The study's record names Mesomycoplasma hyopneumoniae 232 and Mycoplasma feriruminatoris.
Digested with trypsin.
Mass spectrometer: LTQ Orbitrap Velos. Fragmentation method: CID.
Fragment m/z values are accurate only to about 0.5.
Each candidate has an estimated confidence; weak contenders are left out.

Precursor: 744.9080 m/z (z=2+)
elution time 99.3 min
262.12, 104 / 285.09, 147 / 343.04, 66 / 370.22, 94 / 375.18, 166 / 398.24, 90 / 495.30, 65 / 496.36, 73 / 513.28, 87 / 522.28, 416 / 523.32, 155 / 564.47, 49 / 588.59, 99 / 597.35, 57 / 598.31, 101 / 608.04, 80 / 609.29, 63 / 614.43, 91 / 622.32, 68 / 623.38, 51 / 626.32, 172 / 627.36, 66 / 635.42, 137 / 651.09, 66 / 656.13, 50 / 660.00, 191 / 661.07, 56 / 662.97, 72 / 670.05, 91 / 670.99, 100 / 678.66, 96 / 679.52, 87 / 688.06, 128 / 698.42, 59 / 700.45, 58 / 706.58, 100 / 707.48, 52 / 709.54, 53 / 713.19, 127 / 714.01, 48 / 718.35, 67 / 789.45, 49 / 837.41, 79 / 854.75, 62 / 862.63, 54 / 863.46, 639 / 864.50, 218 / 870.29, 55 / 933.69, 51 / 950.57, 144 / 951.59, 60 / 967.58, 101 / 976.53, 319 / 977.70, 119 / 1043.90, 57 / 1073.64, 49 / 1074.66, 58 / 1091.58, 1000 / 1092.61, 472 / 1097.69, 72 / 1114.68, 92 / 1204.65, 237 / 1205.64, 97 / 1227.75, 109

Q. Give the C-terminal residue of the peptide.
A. That is lysine (K).

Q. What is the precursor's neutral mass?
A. It is 1487.801 Da, since (m/z − 1.00728) × 2 gives that value.

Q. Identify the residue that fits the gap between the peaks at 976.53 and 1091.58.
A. That is a gap of 115.05, so it matches aspartate (D) (residue mass 115.03).

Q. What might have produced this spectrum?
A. GINIDLNNLFLDK
Estimated probability: 0.99
Also possible: -

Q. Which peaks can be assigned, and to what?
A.
ion	m/z
y9	1091.58
y7	863.46
y9 M+1	1092.61
y4	522.28
y8	976.53
y10	1204.65
y7 M+1	864.50
y11++	660.00
b6	626.32
y3	375.18
y4 M+1	523.32
b3	285.09
b9-NH3	950.57
y5	635.42
y8 M+1	977.70
b11	1227.75
y2	262.12
a6	598.31
b9	967.58
y10 M+1	1205.64
a4	370.22
b10	1114.68
b4	398.24
b5	513.28
b8-NH3	837.41
b5-NH3	496.36
b10-NH3	1097.69
b6 M+1	627.36
b5-H2O	495.30
b9-NH3 M+1	951.59
y9-H2O	1073.64

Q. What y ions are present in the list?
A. y2, y3, y4, y5, y7, y8, y9, y10 and y11.

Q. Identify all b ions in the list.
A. b3, b4, b5, b6, b9, b10 and b11.

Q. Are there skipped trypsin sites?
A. Zero.

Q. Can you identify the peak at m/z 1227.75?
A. You are looking at b11 at m/z 1227.75, which corresponds to the first 11 residues (GINIDLNNLFL), charge 1+.